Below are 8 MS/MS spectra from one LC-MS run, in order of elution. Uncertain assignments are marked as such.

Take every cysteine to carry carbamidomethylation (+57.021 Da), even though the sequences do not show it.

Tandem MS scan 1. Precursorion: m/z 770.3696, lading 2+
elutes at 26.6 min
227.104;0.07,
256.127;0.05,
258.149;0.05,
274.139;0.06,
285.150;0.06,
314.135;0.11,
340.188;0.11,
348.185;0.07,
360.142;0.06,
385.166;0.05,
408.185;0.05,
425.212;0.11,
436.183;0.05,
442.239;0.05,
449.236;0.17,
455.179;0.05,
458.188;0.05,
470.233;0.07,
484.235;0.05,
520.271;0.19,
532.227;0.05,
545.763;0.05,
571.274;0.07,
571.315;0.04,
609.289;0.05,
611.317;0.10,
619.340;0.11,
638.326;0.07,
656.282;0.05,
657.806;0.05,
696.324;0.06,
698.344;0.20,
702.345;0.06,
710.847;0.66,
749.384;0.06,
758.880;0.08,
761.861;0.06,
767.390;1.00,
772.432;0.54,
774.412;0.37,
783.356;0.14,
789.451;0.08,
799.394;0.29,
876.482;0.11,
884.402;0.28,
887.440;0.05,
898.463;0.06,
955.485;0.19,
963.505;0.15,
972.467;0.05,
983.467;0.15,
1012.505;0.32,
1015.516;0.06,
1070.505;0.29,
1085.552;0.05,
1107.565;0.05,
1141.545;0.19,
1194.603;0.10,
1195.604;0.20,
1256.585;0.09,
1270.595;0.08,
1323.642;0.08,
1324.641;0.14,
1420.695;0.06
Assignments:
- y5, 609.289
- y6, 696.324
- y7, 783.356
- y8, 884.402
- y9, 983.467
- y10, 1070.505
- y11, 1141.545
- y11++, 571.274
- b3, 285.150
- b5, 470.233
- b7-H2O, 638.326
- a5, 442.239
- precursor-NH3++, 761.861
Suggested sequence: GNINASVTSSTEMTK (confidence 0.99)

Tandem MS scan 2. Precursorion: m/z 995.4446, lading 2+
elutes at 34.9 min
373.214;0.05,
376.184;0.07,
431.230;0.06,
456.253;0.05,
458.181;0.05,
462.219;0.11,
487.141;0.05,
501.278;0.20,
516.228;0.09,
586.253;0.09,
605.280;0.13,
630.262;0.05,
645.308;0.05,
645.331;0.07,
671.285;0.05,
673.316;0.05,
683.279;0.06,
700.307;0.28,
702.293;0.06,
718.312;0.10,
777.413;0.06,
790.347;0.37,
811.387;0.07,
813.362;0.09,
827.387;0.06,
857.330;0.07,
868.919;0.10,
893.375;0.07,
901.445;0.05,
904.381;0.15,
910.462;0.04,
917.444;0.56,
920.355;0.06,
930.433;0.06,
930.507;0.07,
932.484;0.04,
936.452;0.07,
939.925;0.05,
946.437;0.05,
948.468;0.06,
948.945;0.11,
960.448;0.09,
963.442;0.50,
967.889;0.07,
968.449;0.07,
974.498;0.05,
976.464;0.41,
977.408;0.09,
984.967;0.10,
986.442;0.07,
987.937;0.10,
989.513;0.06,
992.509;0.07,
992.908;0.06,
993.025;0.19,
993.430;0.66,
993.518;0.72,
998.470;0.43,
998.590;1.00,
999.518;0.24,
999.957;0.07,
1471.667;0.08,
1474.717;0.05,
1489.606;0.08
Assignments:
- y3, 373.214
- y4, 501.278
- y8, 960.448
- b7, 893.375
- b12, 1489.606
- precursor-CH4SO++, 963.442
- precursor-H2O++, 986.442
Suggested sequence: M(+15.99)M(+15.99)INEELHASWDQPTR (confidence 0.90)

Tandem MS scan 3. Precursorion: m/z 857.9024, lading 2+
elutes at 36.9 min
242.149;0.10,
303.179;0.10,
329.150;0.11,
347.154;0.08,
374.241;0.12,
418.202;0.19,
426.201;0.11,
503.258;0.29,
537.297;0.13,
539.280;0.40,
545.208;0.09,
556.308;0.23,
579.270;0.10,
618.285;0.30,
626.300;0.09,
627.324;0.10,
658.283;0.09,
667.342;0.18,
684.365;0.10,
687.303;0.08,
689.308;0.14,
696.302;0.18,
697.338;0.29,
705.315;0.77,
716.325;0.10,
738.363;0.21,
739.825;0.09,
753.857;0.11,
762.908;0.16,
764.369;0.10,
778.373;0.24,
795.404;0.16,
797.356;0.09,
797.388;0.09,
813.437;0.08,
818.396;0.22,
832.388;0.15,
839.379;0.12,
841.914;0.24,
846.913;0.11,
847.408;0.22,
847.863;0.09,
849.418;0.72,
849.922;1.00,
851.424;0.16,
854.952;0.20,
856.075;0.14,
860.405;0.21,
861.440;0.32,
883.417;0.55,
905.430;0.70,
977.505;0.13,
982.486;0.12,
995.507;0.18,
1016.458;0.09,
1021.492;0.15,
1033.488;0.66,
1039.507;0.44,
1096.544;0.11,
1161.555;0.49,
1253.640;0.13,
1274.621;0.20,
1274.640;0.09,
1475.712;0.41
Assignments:
- y4, 418.202
- y6, 626.300
- y7, 697.338
- y8, 883.417
- y9, 982.486
- y10, 1039.507
- y12, 1253.640
- y12++, 627.324
- b9, 832.388
- y10-H2O, 1021.492
- b6-H2O, 545.208
- b7-H2O, 658.283
Suggested sequence: GMEGSTLGVWAAHGEGR (confidence 0.90)

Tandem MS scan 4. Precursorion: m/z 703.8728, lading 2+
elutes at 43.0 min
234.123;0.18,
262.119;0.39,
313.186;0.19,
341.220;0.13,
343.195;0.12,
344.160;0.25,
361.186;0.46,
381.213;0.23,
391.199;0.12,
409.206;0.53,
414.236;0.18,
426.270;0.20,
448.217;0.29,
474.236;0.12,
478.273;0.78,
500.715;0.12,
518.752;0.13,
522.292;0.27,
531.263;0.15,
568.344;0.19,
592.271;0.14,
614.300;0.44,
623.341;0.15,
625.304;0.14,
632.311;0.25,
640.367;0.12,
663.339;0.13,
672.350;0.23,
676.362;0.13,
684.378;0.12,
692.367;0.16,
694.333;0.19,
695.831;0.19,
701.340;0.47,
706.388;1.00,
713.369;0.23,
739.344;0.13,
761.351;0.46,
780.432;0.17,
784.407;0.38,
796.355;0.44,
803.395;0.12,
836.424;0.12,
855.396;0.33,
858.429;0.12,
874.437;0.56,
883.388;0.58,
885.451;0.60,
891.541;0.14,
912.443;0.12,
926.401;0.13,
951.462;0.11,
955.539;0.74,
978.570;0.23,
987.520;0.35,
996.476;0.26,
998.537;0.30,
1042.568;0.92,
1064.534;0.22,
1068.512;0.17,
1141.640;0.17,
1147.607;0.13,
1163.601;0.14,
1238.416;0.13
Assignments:
- y6, 614.300
- y7, 713.369
- y8, 784.407
- y9, 885.451
- y10, 998.537
- b4, 409.206
- b5, 522.292
- b6, 623.341
- b4-H2O, 391.199
- b7-H2O, 676.362
- a4, 381.213
Suggested sequence: (-17.03)-QPTVLTAVTSGGHR (confidence 0.90)

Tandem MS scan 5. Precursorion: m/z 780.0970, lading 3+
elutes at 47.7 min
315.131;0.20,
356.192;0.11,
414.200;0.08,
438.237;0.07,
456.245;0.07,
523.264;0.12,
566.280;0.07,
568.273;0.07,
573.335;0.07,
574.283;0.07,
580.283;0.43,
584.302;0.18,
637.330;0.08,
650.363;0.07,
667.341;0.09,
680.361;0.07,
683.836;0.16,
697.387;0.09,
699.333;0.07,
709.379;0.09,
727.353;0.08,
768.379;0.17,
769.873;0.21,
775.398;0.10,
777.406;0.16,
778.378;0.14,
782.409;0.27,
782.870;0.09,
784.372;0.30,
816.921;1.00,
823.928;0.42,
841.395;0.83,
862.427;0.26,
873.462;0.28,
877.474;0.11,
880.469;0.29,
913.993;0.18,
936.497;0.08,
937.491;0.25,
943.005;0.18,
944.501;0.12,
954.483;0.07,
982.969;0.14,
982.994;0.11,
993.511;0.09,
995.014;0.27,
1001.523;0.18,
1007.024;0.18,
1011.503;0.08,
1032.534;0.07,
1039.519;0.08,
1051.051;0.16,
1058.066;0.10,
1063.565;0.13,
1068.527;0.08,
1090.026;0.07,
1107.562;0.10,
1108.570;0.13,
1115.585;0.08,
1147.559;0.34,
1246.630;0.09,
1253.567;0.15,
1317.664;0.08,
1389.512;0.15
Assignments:
- y12++, 650.363
- y17++, 913.993
- y19++, 1007.024
- y20++, 1063.565
- y20+++, 709.379
Suggested sequence: VILEGPESTLPGNVSFVAQRPK (confidence 0.60) / anything else (confidence 0.40)

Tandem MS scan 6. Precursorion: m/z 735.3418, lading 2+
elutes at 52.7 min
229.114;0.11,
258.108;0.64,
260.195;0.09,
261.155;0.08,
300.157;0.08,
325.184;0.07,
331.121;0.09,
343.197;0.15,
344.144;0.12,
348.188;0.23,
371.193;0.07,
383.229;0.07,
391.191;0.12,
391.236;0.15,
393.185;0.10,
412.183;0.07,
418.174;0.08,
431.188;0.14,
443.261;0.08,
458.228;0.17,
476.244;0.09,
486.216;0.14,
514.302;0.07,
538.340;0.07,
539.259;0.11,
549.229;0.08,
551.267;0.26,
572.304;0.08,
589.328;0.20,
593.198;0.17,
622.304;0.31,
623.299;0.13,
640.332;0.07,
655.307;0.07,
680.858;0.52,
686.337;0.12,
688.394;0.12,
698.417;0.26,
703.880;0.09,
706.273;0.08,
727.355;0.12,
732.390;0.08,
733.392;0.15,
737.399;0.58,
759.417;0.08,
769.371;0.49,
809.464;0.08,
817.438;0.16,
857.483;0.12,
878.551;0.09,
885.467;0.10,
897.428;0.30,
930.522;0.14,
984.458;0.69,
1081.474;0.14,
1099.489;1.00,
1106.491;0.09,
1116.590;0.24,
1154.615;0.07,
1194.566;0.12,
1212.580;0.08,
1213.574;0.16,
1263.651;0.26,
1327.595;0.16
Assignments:
- y2, 260.195
- y3, 391.236
- y4, 551.267
- y5, 622.304
- y6, 769.371
- y7, 897.428
- y8, 984.458
- y9, 1099.489
- y10, 1212.580
- y11, 1327.595
- b3, 258.108
- b4, 371.193
- b5, 486.216
- y9-H2O, 1081.474
- y10-H2O, 1194.566
- y11-H2O++, 655.307
- a4, 343.197
- internal ADL, 300.157
- internal DSQ, 331.121
- internal DLD, 344.144
Suggested sequence: AADLDSQFACMLK (confidence 0.99)

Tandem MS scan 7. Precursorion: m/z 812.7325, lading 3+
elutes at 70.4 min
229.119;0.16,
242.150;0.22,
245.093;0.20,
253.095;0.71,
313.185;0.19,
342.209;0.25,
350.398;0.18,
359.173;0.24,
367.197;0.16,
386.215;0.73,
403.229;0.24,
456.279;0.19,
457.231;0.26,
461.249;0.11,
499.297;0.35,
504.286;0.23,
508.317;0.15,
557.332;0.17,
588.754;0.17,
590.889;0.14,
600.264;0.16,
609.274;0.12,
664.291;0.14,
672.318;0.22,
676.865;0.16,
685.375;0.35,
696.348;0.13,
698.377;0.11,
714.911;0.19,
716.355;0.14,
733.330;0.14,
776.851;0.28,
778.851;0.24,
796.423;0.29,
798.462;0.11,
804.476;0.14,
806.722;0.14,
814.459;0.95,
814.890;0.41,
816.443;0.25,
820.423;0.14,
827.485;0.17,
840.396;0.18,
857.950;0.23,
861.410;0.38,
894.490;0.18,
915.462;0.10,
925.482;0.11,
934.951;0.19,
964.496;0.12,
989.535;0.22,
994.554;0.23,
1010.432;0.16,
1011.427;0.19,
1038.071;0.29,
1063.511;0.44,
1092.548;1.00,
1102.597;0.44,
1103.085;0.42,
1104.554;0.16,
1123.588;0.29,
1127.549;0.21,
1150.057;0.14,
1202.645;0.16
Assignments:
- y6, 696.348
- y8, 894.490
- y15++, 857.950
- y16++, 915.462
- y19++, 1092.548
- y20++, 1150.057
- b2, 253.095
- b10++, 600.264
- precursor-H2O+++, 806.722
Suggested sequence: HDPWADSKDFLTEVVVSSFEK (confidence 0.90)

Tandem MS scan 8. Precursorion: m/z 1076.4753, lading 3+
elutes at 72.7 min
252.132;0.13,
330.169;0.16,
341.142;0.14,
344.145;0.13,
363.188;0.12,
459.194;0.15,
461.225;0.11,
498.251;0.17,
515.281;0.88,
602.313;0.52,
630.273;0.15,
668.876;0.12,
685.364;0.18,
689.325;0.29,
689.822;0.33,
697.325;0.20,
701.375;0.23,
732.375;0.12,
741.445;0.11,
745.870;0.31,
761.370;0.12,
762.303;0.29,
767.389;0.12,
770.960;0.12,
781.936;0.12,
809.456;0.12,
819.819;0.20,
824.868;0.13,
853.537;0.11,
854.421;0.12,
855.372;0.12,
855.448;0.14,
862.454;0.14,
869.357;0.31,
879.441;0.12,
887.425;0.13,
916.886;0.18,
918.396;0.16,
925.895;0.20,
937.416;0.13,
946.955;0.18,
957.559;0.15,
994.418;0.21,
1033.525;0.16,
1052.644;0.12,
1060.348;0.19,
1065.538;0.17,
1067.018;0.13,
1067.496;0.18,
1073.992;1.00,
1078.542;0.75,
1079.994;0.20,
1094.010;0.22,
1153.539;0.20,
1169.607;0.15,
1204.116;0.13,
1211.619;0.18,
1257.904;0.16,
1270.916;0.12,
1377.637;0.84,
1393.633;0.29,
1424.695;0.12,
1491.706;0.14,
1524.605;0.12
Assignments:
- y3, 363.188
- y12, 1377.637
- y12++, 689.325
- y13++, 745.870
- y5-H2O, 515.281
- b4-H2O, 459.194
- y12++ iso1, 689.822
Suggested sequence: SM(+15.99)LEDSDSGDLEDIDVIPNEEMLMAVSEK (confidence 0.60) / anything else (confidence 0.40)

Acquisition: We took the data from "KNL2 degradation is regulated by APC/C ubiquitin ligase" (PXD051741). Sample origin: Arabidopsis thaliana. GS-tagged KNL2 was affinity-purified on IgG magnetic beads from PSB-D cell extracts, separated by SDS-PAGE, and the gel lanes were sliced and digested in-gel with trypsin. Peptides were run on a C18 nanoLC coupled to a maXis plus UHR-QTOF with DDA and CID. Cleavage enzyme: trypsin. The instrument in this experiment was maXis.